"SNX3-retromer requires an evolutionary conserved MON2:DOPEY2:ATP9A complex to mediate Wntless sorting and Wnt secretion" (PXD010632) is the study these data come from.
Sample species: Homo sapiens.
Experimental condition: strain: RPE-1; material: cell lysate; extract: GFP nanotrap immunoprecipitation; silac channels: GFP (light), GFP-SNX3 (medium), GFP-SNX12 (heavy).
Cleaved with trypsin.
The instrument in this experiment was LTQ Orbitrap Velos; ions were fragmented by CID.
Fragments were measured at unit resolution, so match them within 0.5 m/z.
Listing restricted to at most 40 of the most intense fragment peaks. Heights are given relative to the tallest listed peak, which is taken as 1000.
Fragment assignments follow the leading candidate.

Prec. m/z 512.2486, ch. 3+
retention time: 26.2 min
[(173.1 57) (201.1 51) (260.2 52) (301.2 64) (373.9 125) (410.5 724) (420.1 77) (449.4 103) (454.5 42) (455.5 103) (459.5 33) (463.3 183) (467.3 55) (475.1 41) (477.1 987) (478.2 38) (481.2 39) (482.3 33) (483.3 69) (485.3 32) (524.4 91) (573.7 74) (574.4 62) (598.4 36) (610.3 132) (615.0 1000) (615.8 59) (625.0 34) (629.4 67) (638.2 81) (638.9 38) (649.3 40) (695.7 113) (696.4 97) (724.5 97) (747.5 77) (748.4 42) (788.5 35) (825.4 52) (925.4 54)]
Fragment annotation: 260.2 [b3] | 410.5 [y4] | 455.5 [y8^2] | 463.3 [b8^2] | 524.4 [y9^2] | 610.3 [y6] | 638.2 [y11^2] | 695.7 [y12^2] | 724.5 [y13^2] | 747.5 [y7] | 748.4 [y7 M+1] | 788.5 [b7] | 925.4 [b8]
Match: SGDEVHYHVTAGPR[+10.0083]
Est. probability: 99%
Elemental formula: C59[13C]6H97N17[15N]4O22
Matched intensity: 34%
Bonds covered: 8 of 13
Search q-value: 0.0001
Measured neutral mass: 1533.724 Da
Order not fixed by the main ion series: E4-V5, V9-T10, A11-R14